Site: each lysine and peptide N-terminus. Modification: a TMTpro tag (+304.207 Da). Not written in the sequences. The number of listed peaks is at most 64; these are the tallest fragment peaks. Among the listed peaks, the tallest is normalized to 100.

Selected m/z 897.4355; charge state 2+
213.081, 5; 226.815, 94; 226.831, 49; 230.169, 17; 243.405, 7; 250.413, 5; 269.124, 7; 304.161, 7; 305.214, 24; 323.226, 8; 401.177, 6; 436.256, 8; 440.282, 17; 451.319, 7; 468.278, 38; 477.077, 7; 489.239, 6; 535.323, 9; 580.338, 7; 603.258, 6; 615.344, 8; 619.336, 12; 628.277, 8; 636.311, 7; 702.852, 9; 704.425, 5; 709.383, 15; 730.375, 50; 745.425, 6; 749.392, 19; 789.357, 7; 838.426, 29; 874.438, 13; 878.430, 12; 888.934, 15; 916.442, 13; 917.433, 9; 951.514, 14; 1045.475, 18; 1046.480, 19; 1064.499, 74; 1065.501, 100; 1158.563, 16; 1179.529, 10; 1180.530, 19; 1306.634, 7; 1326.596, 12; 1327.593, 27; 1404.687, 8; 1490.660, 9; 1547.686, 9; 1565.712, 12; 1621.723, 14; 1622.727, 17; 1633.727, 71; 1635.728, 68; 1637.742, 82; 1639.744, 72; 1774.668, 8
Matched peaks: y2 at 304.16, y4 at 489.24, y5 at 636.31, y6 at 749.39, y7 at 878.43, y9 at 1064.50, y10 at 1179.53, y11 at 1326.60, b1 at 468.28, b2 at 615.34, b3 at 730.38, b5 at 916.44, b6 at 1045.48, b7 at 1158.56, y3-NH3 at 401.18, y9-H2O at 1046.48, a1 at 440.28, prec-NH3++ at 888.93, whole tag at 305.21
Potential peptides:
1. YFN(+0.98)GEELFANER (confidence 0.99)
Molecular formula: C75[13C]7H117N17[15N]2O26 | Calculated mass: 1792.8593 Da | Precursor error: -1.6 ppm | Explained intensity: 29% | Backbone bonds with an ion: 8 of 11 | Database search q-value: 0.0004 | Taxon: Bdellovibrio bacteriovorus | Measured neutral mass: 1792.856 Da | Residues the ladder does not order: G4-E5, A9-N10, E11-R12

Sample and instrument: Proteolysis was carried out with trypsin. Run on Orbitrap Fusion Lumos.